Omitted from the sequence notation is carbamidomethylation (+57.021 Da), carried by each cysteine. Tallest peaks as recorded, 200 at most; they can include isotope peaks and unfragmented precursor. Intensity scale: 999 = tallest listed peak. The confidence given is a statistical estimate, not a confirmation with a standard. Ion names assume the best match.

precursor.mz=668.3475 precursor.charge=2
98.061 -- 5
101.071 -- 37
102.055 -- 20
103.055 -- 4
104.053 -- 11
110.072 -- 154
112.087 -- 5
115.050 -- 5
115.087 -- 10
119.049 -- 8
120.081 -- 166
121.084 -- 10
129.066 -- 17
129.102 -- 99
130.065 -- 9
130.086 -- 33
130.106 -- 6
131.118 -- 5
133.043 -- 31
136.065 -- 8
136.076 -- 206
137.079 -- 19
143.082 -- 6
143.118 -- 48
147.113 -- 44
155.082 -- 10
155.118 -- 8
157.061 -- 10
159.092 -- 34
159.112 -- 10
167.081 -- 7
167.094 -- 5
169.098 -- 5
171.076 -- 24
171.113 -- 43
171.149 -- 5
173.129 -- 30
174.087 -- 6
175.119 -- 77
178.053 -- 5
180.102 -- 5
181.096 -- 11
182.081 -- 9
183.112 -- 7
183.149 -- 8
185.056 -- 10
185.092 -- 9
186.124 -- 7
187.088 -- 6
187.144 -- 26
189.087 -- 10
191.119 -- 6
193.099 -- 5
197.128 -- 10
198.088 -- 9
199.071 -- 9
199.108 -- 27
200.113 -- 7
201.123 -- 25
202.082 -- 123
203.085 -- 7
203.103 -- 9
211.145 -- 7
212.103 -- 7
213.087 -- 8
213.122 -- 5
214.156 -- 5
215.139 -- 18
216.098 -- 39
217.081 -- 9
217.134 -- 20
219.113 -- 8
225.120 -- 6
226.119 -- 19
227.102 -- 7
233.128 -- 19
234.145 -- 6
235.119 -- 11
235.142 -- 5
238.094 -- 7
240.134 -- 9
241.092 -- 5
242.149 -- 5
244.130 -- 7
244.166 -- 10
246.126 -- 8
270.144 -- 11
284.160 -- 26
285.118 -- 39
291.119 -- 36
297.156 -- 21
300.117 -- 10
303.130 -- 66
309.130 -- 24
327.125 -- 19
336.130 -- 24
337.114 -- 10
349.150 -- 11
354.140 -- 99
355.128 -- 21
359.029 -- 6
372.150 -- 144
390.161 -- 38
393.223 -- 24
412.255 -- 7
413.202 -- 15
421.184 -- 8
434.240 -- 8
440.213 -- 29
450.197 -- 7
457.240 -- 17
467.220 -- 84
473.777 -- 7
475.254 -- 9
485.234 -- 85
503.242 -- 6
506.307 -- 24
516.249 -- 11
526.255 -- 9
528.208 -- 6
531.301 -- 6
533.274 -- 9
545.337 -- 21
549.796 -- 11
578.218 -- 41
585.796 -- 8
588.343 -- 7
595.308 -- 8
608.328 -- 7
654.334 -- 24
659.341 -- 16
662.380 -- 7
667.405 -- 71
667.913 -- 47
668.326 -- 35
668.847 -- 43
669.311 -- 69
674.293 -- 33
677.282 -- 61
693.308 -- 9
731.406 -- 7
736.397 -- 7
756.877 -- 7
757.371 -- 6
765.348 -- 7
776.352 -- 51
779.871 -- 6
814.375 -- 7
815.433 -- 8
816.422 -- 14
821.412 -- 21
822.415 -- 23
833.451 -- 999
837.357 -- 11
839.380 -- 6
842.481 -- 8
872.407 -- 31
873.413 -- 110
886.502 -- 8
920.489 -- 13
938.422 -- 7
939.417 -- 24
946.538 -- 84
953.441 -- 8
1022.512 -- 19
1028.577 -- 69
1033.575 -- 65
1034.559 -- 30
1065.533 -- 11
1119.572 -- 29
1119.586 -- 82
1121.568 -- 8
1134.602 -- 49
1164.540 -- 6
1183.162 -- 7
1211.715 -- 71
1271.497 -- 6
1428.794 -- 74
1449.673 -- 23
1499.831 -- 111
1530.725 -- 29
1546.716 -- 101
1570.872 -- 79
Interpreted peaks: {"175.119": "y1 +R", "393.223": "y3 +AF", "506.307": "y4 +I", "736.397": "y6 +TE", "833.451": "y7 +P", "946.538": "y8 +I", "473.777": "y8(2+)", "1033.575": "y9 +S", "1134.602": "y10 +T", "202.082": "b2 +SN", "303.130": "b3 +T", "390.161": "b4 +S", "503.242": "b5 +I", "815.433": "y7-H2O", "816.422": "y7-NH3", "185.056": "b2-NH3", "285.118": "b3-H2O", "372.150": "b4-H2O", "485.234": "b5-H2O", "174.087": "a2", "475.254": "a5", "659.341": "precursor-H2O(2+)", "171.076": "internal-TS-H2O", "171.113": "internal-PT-CO", "173.129": "internal-SI-CO", "181.096": "internal-PT-H2O", "183.112": "internal-SI-H2O", "183.149": "internal-IP-CO", "189.087": "internal-TS", "191.119": "internal-AF-CO", "198.088": "internal-NT-H2O", "199.108": "internal-PT", "201.123": "internal-SI", "211.145": "internal-IP", "216.098": "internal-NT", "219.113": "internal-AF", "102.055": "imm(E)", "112.087": "imm(R-NH3)", "120.081": "imm(F)", "121.084": "imm(F) iso1", "200.113": "internal-PT iso1", "203.085": "b2 iso1"}
Leading candidate: SNTSIPTEIAFR
Confidence: very high, 99%
Molecular formula: C58H94N16O20; Mass error: -1.9 ppm; Bond coverage: 8 of 11; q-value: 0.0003; Residues the ladder does not order: S1-N2, T7-E8, A10-F11

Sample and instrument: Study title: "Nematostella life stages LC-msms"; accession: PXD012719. Biological source: Nematostella vectensis. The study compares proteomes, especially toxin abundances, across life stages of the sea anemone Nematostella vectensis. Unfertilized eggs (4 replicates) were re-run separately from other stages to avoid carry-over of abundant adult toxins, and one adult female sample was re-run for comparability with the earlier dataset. Proteolysis: trypsin. MS used: Q Exactive. Multiply charged fragments may be listed at their singly charged m/z, since the data were charge-deconvoluted.